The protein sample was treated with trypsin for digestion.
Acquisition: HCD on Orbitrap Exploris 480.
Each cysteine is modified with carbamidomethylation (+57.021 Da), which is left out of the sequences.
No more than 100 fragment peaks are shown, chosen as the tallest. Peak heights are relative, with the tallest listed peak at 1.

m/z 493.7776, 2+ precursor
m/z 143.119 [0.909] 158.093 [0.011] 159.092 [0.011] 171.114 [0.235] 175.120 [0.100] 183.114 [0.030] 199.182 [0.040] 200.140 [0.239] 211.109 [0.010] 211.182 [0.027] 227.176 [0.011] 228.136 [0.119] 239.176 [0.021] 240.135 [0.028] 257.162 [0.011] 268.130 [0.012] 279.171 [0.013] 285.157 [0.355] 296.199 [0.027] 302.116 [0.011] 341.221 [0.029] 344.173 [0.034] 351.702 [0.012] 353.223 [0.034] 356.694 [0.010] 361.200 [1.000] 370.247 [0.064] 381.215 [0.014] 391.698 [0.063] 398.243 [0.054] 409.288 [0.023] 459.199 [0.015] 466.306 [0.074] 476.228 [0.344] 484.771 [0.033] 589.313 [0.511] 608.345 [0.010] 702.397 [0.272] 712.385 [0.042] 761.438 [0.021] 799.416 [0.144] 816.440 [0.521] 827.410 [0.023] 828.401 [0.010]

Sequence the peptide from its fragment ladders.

In neutral form, the 2+ precursor at m/z 493.7776 has a mass of 985.541 Da.

y series (read from the C-terminus; start 19.018, water plus a proton):
y1 175.120: +156.102 = R
y2 361.200: +186.080 = W
y3 476.228: +115.028 = D
y4 589.313: +113.085 = L/I
y5 702.397: +113.084 = L/I
y6 816.440: +114.043 = N
Difference between MH+ and the last y ion: 170.11 = perhaps A + V, or G + L/I (order unknown)

b ladder, read from the N-terminal end, beginning with a proton (1.007):
b2 171.114: +170.107 = perhaps A + V, or G + L/I (order unknown)
b3 285.157: +114.043 = N
b4 398.243: +113.086 = L/I

The steps fix [gap 170.107]NLLDWR, where a mass stands for residues that they leave open. Mass does not tell L from I, so L stands for either.

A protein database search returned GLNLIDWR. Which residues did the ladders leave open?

170.107 Da is GL, whose residues add up to 170.106.
Whole peptide: calculated 985.535 Da, measured 985.541.

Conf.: 0.99
Assigned peaks:
143.119: a2+
158.093: y1-NH3+
159.092: imm W
171.114: b2+
175.120: y1+
199.182: int. LI-CO
200.140: int. LN-CO
227.176: int. LI
228.136: int. LN
257.162: a3+
268.130: b3-NH3+
285.157: b3+
302.116: int. DW
341.221: int. LNL
344.173: y2-NH3+
351.702: y5++
361.200: y2+
370.247: a4+
381.215: b4-NH3+
398.243: b4+
459.199: y3-NH3+
476.228: y3+
484.771: p-H2O++
589.313: y4+
608.345: b6-H2O+
702.397: y5+
799.416: y6-NH3+
816.440: y6+